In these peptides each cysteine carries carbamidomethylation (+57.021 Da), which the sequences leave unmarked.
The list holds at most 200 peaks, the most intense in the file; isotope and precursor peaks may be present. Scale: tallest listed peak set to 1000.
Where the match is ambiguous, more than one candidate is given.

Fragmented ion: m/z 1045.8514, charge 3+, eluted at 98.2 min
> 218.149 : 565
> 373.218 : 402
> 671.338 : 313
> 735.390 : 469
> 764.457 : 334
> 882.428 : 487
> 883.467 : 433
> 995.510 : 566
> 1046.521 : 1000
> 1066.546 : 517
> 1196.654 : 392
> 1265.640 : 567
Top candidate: VLAGTEQAIAELSADGGESAAQAIM[Oxidation]TTDTVAK [weak, 60%]
Peak annotations: 1265.64 [y12+], 995.51 [y9+], 218.15 [y2+], 1066.55 [y10+], 882.43 [y8+], 735.39 [y7+], 1196.65 [b12+]

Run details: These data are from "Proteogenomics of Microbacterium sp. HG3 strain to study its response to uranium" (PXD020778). The material is from Microbacterium sp. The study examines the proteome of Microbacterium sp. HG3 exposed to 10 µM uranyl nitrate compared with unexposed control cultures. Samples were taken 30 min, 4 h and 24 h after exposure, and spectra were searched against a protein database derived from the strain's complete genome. Experimental condition: strain: HG3. The enzyme used for digestion was trypsin. Recorded on Q Exactive HF.